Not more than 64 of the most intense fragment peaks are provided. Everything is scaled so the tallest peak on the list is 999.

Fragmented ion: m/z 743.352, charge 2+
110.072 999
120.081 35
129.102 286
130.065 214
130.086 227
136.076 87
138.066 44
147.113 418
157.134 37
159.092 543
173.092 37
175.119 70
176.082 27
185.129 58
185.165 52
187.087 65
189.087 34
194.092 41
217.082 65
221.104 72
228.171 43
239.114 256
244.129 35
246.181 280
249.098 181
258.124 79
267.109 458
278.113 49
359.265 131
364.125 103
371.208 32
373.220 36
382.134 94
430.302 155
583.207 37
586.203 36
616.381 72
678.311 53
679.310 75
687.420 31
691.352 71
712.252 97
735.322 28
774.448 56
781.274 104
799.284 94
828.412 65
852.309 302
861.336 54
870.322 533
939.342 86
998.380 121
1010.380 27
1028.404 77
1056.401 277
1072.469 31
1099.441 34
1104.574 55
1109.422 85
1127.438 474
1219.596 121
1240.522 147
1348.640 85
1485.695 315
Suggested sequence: HEDSNESAWALVK (secure)
Bonds covered: 11 of 12
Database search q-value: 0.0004
Precursor neutral mass: 1484.689 Da
Peak annotations:
110.07  immonium H
129.10  y1-H2O
130.09  y1-NH3
147.11  y1
157.13  internal-AL-CO
159.09  immonium W
185.13  internal-AL
189.09  internal-ES-CO
217.08  internal-ES
228.17  y2-H2O
239.11  a2
246.18  y2
249.10  b2-H2O
258.12  internal-AW
267.11  b2
359.27  y3
364.13  b3-H2O
371.21  internal-WAL
382.13  b3
430.30  y4
583.21  b5
616.38  y5
687.42  y6
712.25  b6
774.45  y7
781.27  b7-H2O
799.28  b7
852.31  b8-H2O
870.32  b8
1028.40  a9
1056.40  b9
1099.44  a10
1104.57  y10
1109.42  b10-H2O
1127.44  b10
1219.60  y11
1240.52  b11
1348.64  y12
1485.70  p

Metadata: Species listed for the study: Spodoptera frugiperda and Trichoplusia ni. Conditions of this sample: strain: Sf21; material: cells; extract: tryptic peptides, high pH reversed-phase prefractionated; method: MaxQuant Andromeda peak list, HCD FTMS. The proteins had been digested by trypsin. Fragment m/z values are singly charged equivalents where a charge could be assigned, and as recorded otherwise.